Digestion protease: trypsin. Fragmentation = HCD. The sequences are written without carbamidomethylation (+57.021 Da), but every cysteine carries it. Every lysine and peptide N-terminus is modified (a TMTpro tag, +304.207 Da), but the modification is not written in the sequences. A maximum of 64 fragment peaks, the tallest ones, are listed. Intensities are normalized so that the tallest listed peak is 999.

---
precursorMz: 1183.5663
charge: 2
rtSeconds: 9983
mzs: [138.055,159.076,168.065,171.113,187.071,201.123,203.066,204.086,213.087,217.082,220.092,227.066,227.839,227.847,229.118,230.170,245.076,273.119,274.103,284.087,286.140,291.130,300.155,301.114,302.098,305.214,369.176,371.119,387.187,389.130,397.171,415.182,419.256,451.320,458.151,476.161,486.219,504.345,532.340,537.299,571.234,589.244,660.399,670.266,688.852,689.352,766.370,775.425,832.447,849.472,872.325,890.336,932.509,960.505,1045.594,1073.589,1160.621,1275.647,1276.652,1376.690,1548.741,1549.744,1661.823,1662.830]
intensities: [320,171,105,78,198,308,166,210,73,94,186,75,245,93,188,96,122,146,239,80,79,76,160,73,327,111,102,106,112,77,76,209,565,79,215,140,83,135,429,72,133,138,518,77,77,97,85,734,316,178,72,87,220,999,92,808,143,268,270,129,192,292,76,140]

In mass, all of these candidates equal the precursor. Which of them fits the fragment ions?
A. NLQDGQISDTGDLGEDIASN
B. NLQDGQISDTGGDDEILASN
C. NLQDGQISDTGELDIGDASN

A
Count of matched b and y ions: 14 for A, 12 for B and 12 for C.

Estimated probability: 99%
Ion assignments:
| m/z | ion |
|---|---|
| 159.076 | internal TG |
| 171.113 | internal LG |
| 187.071 | internal GE |
| 201.123 | internal IS |
| 203.066 | y2-NH3 |
| 217.082 | internal DT |
| 220.092 | y2 |
| 227.066 | internal ED-H2O |
| 229.118 | internal DL |
| 245.076 | internal ED |
| 273.119 | y3-H2O |
| 274.103 | y3-NH3 |
| 284.087 | internal GED-H2O |
| 286.140 | internal GDL |
| 291.130 | y3 |
| 300.155 | internal LGE |
| 301.114 | internal QDG |
| 302.098 | internal GED |
| 305.214 | whole tag |
| 387.187 | y4-NH3 |
| 389.130 | internal DTGD |
| 415.182 | internal DLGE |
| 419.256 | b1 |
| 504.345 | a2 |
| 532.340 | b2 |
| 660.399 | b3 |
| 775.425 | b4 |
| 832.447 | b5 |
| 932.509 | a6 |
| 960.505 | b6 |
| 1045.594 | a7 |
| 1073.589 | b7 |
| 1160.621 | b8 |
| 1275.647 | b9 |
| 1276.652 | b9+i |
| 1376.690 | b10 |
| 1548.741 | b12 |
| 1549.744 | b12+i |
| 1661.823 | b13 |
| 1662.830 | b13+i |